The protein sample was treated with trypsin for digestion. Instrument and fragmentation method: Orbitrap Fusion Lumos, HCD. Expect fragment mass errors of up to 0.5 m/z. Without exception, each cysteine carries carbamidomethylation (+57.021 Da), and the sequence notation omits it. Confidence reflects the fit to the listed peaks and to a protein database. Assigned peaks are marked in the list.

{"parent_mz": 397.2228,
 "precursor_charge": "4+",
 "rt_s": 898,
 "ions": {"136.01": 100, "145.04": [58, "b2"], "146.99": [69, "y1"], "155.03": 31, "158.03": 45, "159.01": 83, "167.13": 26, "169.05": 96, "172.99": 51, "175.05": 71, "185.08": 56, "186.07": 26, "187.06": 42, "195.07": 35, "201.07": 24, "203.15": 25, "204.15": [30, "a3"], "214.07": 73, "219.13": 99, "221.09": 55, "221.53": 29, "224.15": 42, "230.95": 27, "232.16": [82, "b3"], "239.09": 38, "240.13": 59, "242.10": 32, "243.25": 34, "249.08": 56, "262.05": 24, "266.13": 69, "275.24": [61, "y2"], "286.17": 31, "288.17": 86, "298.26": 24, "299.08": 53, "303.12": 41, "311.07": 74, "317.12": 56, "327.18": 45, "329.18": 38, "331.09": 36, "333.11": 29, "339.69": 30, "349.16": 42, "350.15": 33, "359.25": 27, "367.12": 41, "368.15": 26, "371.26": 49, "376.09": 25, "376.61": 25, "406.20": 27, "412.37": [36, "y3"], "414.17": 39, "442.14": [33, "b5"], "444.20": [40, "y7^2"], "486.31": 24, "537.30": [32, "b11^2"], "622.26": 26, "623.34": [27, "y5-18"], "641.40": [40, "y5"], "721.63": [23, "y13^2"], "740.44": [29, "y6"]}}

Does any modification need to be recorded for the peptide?
No, there is none to report.

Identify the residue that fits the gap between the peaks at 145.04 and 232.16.
The spacing comes out at 87.12. That corresponds to serine (S), residue mass 87.03.

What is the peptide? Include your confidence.
#1 SGSLPVGTFVQTHKK	0.99

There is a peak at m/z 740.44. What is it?
Ion y6 is the peak at m/z 740.44: the last 6 residues (VQTHKK), charge 1+.

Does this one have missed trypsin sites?
1 missed, following K14.

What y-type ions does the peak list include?
y1, y2, y3, y5, y6, y7 and y13.